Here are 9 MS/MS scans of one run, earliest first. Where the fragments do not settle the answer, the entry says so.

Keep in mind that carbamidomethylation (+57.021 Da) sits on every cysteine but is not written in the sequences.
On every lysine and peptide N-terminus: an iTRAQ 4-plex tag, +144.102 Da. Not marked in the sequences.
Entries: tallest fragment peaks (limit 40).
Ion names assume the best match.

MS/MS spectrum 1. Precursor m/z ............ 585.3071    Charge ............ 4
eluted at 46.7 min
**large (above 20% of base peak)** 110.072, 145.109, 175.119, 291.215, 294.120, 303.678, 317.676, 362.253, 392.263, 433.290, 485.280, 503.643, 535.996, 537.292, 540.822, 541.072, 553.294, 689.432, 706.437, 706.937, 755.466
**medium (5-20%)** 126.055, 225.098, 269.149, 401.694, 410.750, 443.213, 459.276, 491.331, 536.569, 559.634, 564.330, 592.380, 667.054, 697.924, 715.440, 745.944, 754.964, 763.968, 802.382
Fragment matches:
  110.072 imm(H)
  145.109 tag ion
  269.149 b4-H3PO4^2
  291.215 y1
  317.676 b5-H3PO4^2
  392.263 y2
  491.331 y3
  537.292 b4-H3PO4
  592.380 y4
  689.432 y5
  706.437 y10-H3PO4^2
  706.937 y10-H3PO4^2 M+1
  754.964 y11-H3PO4^2
  755.466 y11-H3PO4^2 M+1
Shortlist: {"VSHS(ph)PPPKQRS(ph)PTVTK": "leaning", "VS(ph)HSPPPKQRS(ph)PTVTK": "doubtful"}
Too few site-determining ions to place the modification firmly.
Neutral mass: 2337.199 Da

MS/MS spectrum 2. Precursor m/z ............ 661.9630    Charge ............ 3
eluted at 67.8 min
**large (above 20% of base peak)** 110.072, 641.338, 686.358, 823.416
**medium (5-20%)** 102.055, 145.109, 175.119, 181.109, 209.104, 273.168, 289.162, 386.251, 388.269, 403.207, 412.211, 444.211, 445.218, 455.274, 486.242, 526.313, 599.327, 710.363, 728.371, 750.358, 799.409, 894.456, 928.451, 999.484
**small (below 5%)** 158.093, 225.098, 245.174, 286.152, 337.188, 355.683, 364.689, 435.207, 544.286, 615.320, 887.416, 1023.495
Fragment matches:
  102.055 imm(E)
  110.072 imm(H)
  145.109 tag ion
  158.093 y1-NH3
  175.119 y1
  181.109 int(AH-CO)
  209.104 int(AH)
  225.098 int(HS)
  245.174 a1
  273.168 b1
  289.162 y2
  386.251 b2
  412.211 y7-CH4SO^2
  435.207 y7-H2O^2
  444.211 y7^2
  455.274 b3-H3PO4
  486.242 y4-CH4SO
  526.313 b4-H3PO4
  599.327 y5-CH4SO
  641.338 b5-H3PO4
  686.358 y6-CH4SO
  728.371 b6-H3PO4
  750.358 y6
  799.409 b7-H3PO4
  823.416 y7-CH4SO
  887.416 y7
  894.456 y8-CH4SO
  928.451 b8-H3PO4
  999.484 b9-H3PO4
  1023.495 y9-CH4SO
Shortlist: {"QLS(ph)ADSAEAHSLNM(ox)NR": "fairly confident"}
Backbone bonds with an ion: 6 of 15; Neutral mass: 1982.867 Da

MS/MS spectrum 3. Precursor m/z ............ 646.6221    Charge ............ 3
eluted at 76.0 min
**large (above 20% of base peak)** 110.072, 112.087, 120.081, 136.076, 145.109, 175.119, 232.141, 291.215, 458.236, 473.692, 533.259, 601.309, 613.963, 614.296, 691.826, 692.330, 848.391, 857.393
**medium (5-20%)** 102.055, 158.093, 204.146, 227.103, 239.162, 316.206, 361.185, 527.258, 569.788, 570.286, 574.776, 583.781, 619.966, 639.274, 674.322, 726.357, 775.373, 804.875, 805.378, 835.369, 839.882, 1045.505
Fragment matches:
  102.055 imm(E)
  112.087 imm(R-NH3)
  120.081 imm(F)
  136.076 imm(Y)
  145.109 tag ion
  158.093 y1-NH3
  175.119 y1
  204.146 a1
  227.103 int(PE)
  232.141 b1
  361.185 b2
  458.236 y4
  527.258 y5-H3PO4
  533.259 b8^2
  574.776 b9-H2O^2
  583.781 b9^2
  601.309 y11-H3PO4^2
  613.963 precursor-H3PO4^3
  614.296 precursor-H3PO4^3 M+1
  639.274 b4
  674.322 y6-H3PO4
  691.826 b11-H3PO4^2
  692.330 b11-H3PO4^2 M+1
  775.373 y7-H3PO4
  804.875 b13-H3PO4^2
  805.378 b13-H3PO4^2 M+1
  835.369 b6-NH3
  1045.505 y10-H3PO4
Shortlist: {"SEYDRGVNTFS(ph)PEGR": "fairly confident"}
Backbone bonds with an ion: 7 of 14; Neutral mass: 1936.844 Da

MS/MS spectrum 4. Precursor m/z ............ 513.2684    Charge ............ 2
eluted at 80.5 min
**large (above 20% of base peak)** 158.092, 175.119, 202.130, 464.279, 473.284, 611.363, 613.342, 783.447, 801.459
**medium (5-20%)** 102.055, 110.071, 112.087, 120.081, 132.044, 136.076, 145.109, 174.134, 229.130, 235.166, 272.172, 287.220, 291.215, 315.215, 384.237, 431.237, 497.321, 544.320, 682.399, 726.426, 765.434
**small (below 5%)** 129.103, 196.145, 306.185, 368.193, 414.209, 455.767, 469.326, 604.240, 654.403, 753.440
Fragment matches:
  112.087 imm(R-NH3)
  145.109 tag ion
  158.092 y1-NH3
  174.134 a1
  175.119 y1
  202.130 b1
  229.130 y2-NH3
  287.220 a2
  315.215 b2
  384.237 b3-H3PO4
  414.209 y4-NH3
  431.237 y4
  464.279 precursor-H3PO4^2
  497.321 b4-H3PO4
  544.320 y5
  611.363 b5-H3PO4
  613.342 y6-H3PO4
  682.399 b6-H3PO4
  726.426 y7-H3PO4
  753.440 b7-H3PO4
Shortlist: {"GLS(ph)LNAAR": "confident"}
Backbone bonds with an ion: 5 of 7; Neutral mass: 1024.522 Da

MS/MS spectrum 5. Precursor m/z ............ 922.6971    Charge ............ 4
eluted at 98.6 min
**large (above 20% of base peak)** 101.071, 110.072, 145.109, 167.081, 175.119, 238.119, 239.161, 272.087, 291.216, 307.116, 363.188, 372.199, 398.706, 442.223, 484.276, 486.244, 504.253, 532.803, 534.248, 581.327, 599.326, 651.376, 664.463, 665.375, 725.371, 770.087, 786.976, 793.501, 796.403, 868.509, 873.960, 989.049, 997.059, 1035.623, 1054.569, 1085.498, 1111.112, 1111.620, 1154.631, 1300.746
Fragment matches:
  101.071 imm(Q)
  110.072 imm(H)
  145.109 tag ion
  291.216 y1
  372.199 b3-H3PO4
  486.244 b4-H3PO4
  599.326 b5-H3PO4
  664.463 y3
  770.087 y15^3
  786.976 y9^2
  793.501 y4
  868.509 y10^2
  997.059 y12^2
  1035.623 y6
  1054.569 y13^2
  1111.112 y14^2
  1111.620 y14^2 M+1
  1154.631 y15^2
  1300.746 y8
Shortlist: {"TGS(ph)NIS(ph)GASSDVSLDEQYKHQLEETKK": "doubtful", "TGS(ph)NISGAS(ph)SDVSLDEQYKHQLEETKK": "doubtful", "TGS(ph)NISGASS(ph)DVSLDEQYKHQLEETKK": "doubtful", "T(ph)GSNIS(ph)GASSDVSLDEQYKHQLEETKK": "doubtful"}
Too few site-determining ions to place the modification firmly.
Neutral mass: 3686.759 Da

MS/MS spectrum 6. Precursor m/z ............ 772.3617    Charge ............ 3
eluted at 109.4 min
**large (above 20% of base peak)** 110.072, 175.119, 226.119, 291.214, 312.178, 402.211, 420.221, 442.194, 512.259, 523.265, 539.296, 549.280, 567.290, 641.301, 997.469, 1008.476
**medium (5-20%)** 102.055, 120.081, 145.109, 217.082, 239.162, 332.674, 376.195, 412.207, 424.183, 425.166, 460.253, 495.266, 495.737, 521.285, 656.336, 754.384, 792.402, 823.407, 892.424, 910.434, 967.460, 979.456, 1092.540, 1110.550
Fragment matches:
  102.055 imm(E)
  110.072 imm(H)
  120.081 imm(F)
  145.109 tag ion
  175.119 y1
  217.082 int(TD)
  226.119 int(PQ)
  312.178 y2
  402.211 b3-H2O
  412.207 y7-H3PO4^2
  420.221 b3
  442.194 int(PQTD)
  512.259 y4
  539.296 a4
  549.280 b4-H2O
  567.290 b4
  641.301 y5
  754.384 y6
  792.402 b6
  823.407 y7-H3PO4
  910.434 y8-H3PO4
  997.469 y9-H3PO4
  1008.476 b8
  1110.550 y10-H3PO4
Shortlist: {"SSTFPQTDVLSSS(ph)LEAEHR": "confident"}
Backbone bonds with an ion: 9 of 18; Neutral mass: 2314.063 Da

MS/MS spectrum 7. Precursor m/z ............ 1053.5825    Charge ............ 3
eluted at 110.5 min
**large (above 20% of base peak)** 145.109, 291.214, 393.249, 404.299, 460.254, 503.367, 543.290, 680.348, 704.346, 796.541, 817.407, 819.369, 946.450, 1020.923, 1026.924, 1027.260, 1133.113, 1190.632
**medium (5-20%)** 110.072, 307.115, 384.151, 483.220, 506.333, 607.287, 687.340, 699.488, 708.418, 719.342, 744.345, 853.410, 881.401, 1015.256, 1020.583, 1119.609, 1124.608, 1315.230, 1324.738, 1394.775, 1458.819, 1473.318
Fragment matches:
  145.109 tag ion
  291.214 y1
  393.249 int(PPVV)
  404.299 y2
  503.367 y3
  506.333 int(PPVVI)
  699.488 y5
  704.346 b5
  796.541 y6
  819.369 b6
  1020.923 precursor-H3PO4^3
  1133.113 b18-H3PO4^2
Shortlist: {"SSNRDDNLPLTEAVRPKT(ph)PPVVIK": "leaning", "SSNRDDNLPLT(ph)EAVRPKTPPVVIK": "doubtful"}
Too few site-determining ions to place the modification firmly.
Neutral mass: 3157.726 Da

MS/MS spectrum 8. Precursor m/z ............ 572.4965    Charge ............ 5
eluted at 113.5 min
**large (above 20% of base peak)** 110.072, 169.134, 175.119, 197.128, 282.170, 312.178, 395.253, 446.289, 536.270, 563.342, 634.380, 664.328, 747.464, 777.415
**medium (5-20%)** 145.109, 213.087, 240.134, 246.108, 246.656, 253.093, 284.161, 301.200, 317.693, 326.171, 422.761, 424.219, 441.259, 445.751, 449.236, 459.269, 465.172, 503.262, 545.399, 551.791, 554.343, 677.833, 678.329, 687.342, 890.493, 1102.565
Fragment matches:
  110.072 imm(H)
  145.109 tag ion
  169.134 int(PV-CO)
  175.119 y1
  197.128 int(PV)
  213.087 int(PD)
  240.134 int(PAA)
  246.656 b3^2
  282.170 b1
  312.178 y2
  317.693 b5^2
  326.171 int(PDL)
  395.253 b2
  422.761 b7^2
  445.751 y7^2
  449.236 y3
  503.262 y8^2
  536.270 y4
  551.791 y9^2
  563.342 b4
  634.380 b5
  664.328 y5
  747.464 b6
  777.415 y6
  890.493 y7
  1102.565 y9
Shortlist: {"HIPAALPVS(ph)GTLSSSNPDLLQSHHR": "doubtful", "HIPAALPVSGTLS(ph)SSNPDLLQSHHR": "doubtful", "HIPAALPVSGTLSS(ph)SNPDLLQSHHR": "doubtful", "HIPAALPVSGTLSSS(ph)NPDLLQSHHR": "doubtful"}
Too few site-determining ions to place the modification firmly.
Neutral mass: 2857.446 Da

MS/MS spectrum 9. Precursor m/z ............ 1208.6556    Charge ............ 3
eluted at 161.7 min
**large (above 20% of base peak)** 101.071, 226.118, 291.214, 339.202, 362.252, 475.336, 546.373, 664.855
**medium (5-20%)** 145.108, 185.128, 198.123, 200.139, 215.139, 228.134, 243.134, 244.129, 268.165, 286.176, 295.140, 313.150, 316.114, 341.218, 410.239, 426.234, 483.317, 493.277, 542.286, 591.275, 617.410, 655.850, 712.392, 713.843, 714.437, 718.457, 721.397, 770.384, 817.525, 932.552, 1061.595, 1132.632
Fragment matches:
  101.071 imm(Q)
  145.108 tag ion
  185.128 int(LA)
  198.123 int(PQ-CO)
  200.139 int(IN-CO)
  215.139 int(TL)
  226.118 int(PQ)
  228.134 int(IN)
  243.134 int(LE)
  244.129 int(TAA)
  268.165 int(LAT-H2O)
  286.176 int(LAT)
  291.214 y1
  295.140 int(SPQ-H2O)
  313.150 int(SPQ)
  316.114 int(AED)
  339.202 int(PQL)
  341.218 int(INL)
  362.252 y2
  410.239 int(PQLA)
  426.234 int(SPQL)
  475.336 y3
  483.317 b3-H2O
  546.373 y4
  591.275 b10-H2O^2
  617.410 y5
  664.855 b12-H3PO4^2
  713.843 b12^2
  714.437 b5
  718.457 y6
  721.397 b13-H3PO4^2
  770.384 b13^2
  817.525 y7
  932.552 y8
  1061.595 y9
  1132.632 y10
Shortlist: {"RLSNVSS(ph)SGSINLLESPQLATLAEDVTAALAK": "doubtful", "RLSNVS(ph)SSGSINLLESPQLATLAEDVTAALAK": "doubtful", "RLSNVSSS(ph)GSINLLESPQLATLAEDVTAALAK": "doubtful", "RLSNVSSSGS(ph)INLLESPQLATLAEDVTAALAK": "doubtful"}
Too few site-determining ions to place the modification firmly.
Neutral mass: 3622.945 Da

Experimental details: In terms of species, the sample is from Mus musculus. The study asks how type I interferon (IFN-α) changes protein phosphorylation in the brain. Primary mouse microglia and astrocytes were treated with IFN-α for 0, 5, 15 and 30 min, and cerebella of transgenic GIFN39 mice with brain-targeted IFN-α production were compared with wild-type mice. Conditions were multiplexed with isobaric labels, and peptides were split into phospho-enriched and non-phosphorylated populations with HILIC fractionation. Sample details: material: primary astrocytes; extract: singly phosphorylated peptides; fraction: 2. The protease here was trypsin. Spectrometer: Q Exactive.